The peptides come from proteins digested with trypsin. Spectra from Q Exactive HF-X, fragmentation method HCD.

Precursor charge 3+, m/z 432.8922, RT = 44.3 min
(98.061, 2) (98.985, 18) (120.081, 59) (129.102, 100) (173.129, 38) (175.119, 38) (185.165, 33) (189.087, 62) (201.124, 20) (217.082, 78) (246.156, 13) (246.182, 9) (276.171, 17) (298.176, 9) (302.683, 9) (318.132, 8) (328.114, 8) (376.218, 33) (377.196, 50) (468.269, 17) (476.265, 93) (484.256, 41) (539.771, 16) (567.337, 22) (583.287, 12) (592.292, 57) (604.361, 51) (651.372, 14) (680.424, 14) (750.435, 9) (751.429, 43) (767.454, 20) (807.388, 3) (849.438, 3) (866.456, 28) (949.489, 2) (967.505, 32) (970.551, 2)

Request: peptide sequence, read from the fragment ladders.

With a charge of 3+, the precursor at m/z 432.8922 amounts to 1295.655 Da as a neutral molecule.

y ladder from the C-terminus, baseline water + proton = 19.018:
y1 175.119: +156.101 = R
y2 246.156: +71.037 = A
y3 377.196: +131.040 = M
y4 476.265: +99.069 = V
y5 604.361: +128.096 = K
y6 751.429: +147.068 = F
y7 866.456: +115.027 = D
y8 967.505: +101.049 = T
From the last y ion up to MH+: 329.16 = unidentified residues

Together the steps give [329.16]TDFKVMAR, with each open stretch written as its mass.

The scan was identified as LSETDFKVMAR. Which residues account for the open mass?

The gap of 329.16 is LSE, calculated 329.159.
The whole peptide comes to 1295.654 Da, against 1295.655 measured.

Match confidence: 99%
Labelled peaks:
120.08 imm. F
173.13 a2+
175.12 y1+
189.09 internal SE-CO
201.12 b2+
217.08 internal SE
246.16 y2+
276.17 internal FK
302.68 y5++
318.13 internal SET
376.22 y6++
377.20 y3+
476.27 y4+
484.26 y8++
539.77 y9-H2O++
583.29 y10-H2O++
592.29 y10++
604.36 y5+
751.43 y6+
849.44 y7-NH3+
866.46 y7+
949.49 y8-H2O+
967.51 y8+